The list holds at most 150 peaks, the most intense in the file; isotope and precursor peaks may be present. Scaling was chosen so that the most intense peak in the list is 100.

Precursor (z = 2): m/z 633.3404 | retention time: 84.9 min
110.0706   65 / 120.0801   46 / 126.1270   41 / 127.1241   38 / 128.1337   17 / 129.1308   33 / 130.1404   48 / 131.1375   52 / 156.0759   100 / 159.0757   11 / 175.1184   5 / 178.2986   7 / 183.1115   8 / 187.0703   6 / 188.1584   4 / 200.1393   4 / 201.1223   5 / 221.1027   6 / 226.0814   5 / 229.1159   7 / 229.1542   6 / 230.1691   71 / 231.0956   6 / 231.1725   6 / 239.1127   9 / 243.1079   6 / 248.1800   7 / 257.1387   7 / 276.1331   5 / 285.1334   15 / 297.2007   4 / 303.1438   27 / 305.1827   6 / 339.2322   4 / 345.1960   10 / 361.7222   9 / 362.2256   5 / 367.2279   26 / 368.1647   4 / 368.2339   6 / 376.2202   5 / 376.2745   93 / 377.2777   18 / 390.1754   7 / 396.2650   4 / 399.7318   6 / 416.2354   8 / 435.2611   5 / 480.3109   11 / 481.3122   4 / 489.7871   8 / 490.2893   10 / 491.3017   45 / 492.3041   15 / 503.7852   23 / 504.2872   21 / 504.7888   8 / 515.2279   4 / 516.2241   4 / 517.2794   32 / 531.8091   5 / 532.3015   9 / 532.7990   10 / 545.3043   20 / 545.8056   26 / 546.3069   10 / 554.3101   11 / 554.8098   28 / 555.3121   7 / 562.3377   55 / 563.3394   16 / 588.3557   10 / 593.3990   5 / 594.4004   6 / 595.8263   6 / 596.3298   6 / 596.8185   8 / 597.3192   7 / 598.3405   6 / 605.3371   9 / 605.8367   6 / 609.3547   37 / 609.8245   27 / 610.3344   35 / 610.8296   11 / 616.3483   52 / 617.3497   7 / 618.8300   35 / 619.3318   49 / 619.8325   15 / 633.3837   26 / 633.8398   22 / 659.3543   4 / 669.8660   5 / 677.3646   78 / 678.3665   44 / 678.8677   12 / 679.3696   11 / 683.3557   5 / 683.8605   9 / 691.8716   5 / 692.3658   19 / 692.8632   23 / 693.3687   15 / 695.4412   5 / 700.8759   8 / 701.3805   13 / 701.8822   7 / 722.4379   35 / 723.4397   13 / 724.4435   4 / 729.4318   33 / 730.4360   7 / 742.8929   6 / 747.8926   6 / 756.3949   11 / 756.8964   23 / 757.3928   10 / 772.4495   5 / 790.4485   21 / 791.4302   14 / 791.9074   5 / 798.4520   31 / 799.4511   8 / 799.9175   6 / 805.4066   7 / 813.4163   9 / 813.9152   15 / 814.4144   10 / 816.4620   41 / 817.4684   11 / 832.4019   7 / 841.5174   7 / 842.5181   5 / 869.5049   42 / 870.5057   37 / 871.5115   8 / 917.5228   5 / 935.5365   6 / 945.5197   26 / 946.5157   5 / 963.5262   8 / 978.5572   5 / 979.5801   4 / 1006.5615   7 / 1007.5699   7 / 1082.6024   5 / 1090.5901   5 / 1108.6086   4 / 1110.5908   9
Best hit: [TMT6plex]-DATVLSFFH
Chance of being right: 0.99
Not ruled out: n/a
PTMs: a TMT 6/10/11-plex tag on the N-terminus
Molecular formula: C57[13C]4H89N12[15N]O16
Calculated mass: 1264.6655 Da
Precursor mass error: +0.6 ppm
Protein: Leucine-rich PPR motif-containing protein, mitochondrial (Lrpprc, Q6PB66)
Position in protein: 782-790
Taxon: Mus musculus
Stretches of unproven order: none
Peak annotations: 110.0706 imm H, 120.0801 imm F, 126.1270 reporter, 127.1241 reporter, 128.1337 reporter, 129.1308 reporter, 130.1404 reporter, 131.1375 reporter, 156.0759 y_1+, 230.1691 intact tag, 231.1725 intact tag M+1, 285.1334 y_2-H2O+, 303.1438 y_2+, 345.1960 b_1+, 416.2354 b_2+, 517.2794 b_3+, 588.3557 a_4+, 598.3405 b_4-H2O+, 616.3483 b_4+, 617.3497 b_4+ M+1, 729.4318 b_5+, 730.4360 b_5+ M+1, 798.4520 b_6-H2O+, 799.4511 b_6-H2O+ M+1, 816.4620 b_6+, 817.4684 b_6+ M+1, 935.5365 a_7+, 945.5197 b_7-H2O+, 946.5157 b_7-H2O+ M+1, 963.5262 b_7+, 1082.6024 a_8+, 1110.5908 b_8+

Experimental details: Species listed for the study: Homo sapiens and Mus musculus. Conditions of this sample: method: TMT isobaric labelling, high pH reversed-phase fractionation, nanoLC-MS/MS DDA; fraction: fraction 3. The proteins were cleaved with trypsin. How were the ions fragmented? By HCD.